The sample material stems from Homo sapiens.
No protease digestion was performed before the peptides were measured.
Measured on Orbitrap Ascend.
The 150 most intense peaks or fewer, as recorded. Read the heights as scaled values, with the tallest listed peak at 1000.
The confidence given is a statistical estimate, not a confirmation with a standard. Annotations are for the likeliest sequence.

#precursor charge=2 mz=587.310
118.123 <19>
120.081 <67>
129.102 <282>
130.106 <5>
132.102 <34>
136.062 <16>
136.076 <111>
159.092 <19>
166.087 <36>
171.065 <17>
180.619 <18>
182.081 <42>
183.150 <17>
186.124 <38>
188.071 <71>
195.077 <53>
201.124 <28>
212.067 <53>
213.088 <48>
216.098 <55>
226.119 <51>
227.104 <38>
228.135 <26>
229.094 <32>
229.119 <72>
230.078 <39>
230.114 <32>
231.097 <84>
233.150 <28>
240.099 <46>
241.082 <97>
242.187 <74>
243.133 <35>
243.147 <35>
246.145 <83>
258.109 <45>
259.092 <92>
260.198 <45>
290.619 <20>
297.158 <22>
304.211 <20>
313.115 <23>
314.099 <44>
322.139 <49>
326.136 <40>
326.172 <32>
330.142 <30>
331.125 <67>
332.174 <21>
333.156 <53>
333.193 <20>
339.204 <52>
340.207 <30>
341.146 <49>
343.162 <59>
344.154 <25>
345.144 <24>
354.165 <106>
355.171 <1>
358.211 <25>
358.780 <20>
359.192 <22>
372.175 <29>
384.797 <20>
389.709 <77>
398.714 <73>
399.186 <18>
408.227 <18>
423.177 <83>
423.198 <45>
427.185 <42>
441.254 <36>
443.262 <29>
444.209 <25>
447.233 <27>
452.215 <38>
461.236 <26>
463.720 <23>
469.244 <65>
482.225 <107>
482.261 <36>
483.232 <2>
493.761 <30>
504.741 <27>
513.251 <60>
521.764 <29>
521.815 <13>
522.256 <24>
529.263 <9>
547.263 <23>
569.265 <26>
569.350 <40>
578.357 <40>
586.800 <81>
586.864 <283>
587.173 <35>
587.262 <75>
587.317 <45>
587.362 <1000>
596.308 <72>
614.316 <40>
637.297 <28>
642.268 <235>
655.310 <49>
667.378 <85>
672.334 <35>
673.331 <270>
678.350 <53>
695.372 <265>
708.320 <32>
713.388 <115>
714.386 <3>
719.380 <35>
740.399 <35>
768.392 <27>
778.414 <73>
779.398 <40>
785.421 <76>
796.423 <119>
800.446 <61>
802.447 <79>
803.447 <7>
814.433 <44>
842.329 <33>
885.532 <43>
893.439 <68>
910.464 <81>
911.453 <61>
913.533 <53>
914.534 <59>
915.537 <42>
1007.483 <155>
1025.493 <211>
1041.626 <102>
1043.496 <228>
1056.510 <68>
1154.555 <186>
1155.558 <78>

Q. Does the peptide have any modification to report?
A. No, nothing to report.

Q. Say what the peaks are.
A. y(1) (132.102), y(2) (246.145), y(4) (461.236), y(7) (802.447), b(2) (259.092), b(3) (372.175), b(5) (614.316), b(6) (713.388), b(7) (814.433), b(9)^2 (521.764), y(2)-18 (228.135), y(2)-17 (229.119), y(3)-17 (343.162), y(4)-17 (444.209), y(7)-17 (785.421), b(2)-18 (241.082), b(3)-18 (354.165), b(4)-18 (482.261), b(5)-18 (596.308), b(6)-18 (695.372), b(7)-18 (796.423), b(7)-18^2 (398.714), b(8)-18 (910.464), b(8)-17 (911.453), b(9)-17 (1025.493), b(9)-17^2 (513.251), a(2) (231.097), TNN internal (330.142), KNVT internal (443.262), b(3)-18 isotope (355.171), b(6) isotope (714.386), y(7) isotope (803.447)

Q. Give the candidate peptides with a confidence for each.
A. EELKNVTNNL (almost certain)

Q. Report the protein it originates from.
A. Tropomyosin alpha-3 chain (TPM3, P06753), residues 196 to 205 (shared; other genes: 1).

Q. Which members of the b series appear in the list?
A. b2, b3, b5, b6, b7 and b9.

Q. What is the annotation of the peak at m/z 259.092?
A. That's b(2) at m/z 259.092, in other words the first 2 residues (EE), charge 1+.